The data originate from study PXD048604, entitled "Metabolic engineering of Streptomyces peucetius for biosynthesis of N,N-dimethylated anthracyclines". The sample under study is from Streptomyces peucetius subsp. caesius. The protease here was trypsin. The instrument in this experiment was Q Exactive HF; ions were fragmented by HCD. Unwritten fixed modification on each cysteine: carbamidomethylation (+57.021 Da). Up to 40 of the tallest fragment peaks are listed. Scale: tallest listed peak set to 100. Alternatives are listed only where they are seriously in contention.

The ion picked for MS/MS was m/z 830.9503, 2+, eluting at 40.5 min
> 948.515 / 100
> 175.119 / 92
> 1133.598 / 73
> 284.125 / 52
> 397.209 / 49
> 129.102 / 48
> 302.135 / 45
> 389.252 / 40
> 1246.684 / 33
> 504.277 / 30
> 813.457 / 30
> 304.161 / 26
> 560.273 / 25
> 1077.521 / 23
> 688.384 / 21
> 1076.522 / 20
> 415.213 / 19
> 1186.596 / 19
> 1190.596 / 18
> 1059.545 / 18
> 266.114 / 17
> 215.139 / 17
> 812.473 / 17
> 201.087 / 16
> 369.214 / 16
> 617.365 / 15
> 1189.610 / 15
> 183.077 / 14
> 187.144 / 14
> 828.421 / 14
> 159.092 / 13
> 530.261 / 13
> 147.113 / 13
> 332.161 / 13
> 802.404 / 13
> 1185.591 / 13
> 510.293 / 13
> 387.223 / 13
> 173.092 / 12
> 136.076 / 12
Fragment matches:
  147.113 y1
  389.252 y3
  504.277 y4
  617.365 y5
  948.515 y8
  1133.598 y10
  1246.684 y11
  201.087 b2
  302.135 b3
  129.102 y1-H2O
  1059.545 y9-NH3
  183.077 b2-H2O
  284.125 b3-H2O
  397.209 b4-H2O
  510.293 b5-H2O
  173.092 a2
  187.144 internal TL-CO
  215.139 internal TL
  332.161 internal PYA
  560.273 internal PYALD
  136.076 immonium Y
Likeliest peptide: EATLLGQPYALDNKK - 99%
Mods: none
Chemical formula: C74H121N19O24
Error: +1.7 ppm
Explained intensity: 61%
Cleavages seen: 9 of 14
Taxon: Streptomyces peucetius
Residues the ladder does not order: E1-A2, G6-Q7, P8-A10, N13-K14